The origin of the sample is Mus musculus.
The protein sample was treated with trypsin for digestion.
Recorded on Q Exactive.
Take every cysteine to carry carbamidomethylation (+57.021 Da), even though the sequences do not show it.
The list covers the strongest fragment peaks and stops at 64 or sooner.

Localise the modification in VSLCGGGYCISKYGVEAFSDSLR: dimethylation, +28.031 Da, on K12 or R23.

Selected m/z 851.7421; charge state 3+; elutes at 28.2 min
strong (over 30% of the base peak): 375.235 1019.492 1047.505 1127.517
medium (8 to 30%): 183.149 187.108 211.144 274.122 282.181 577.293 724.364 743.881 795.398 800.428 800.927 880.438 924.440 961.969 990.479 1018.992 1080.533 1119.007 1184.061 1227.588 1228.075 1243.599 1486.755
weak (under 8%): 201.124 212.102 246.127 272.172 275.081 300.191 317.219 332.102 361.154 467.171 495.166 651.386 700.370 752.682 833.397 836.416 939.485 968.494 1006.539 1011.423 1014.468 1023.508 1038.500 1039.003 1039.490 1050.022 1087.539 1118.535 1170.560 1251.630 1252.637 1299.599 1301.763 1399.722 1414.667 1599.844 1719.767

The ion evidence from y3 at 375.235, y10 at 1080.533 and y11 at 1243.599 matches a modified K12 and not a modification on R23. The site of modification is K12; the peptide is VSLCGGGYCISK(me2)YGVEAFSDSLR.

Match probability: 90%
Annotated peaks: b2 = 187.108; internal-SL = 201.124; internal-LC-CO = 246.127; internal-LC = 274.122; internal-CGG = 275.081; b3-H2O = 282.181; b3 = 300.191; internal-CGGG = 332.102; internal-SLC = 361.154; y3 = 375.235; y5 = 577.293; y12++ = 700.370; y6 = 724.364; y13++ = 743.881; y7 = 795.398; y14++ = 800.428; y14++ isotope = 800.927; y15++ = 880.438; y8 = 924.440; y16++ = 961.969; y17++ = 990.479; y18++ = 1018.992; y18++ isotope = 1019.492; y9 = 1023.508; y19-H2O++ = 1038.500; y19-H2O++ isotope = 1039.003; y19++ = 1047.505; y10 = 1080.533; y20-NH3++ = 1119.007; y20++ = 1127.517; y21++ = 1184.061; y22++ = 1227.588; y11 = 1243.599; y12 = 1399.722; y13 = 1486.755; y14 = 1599.844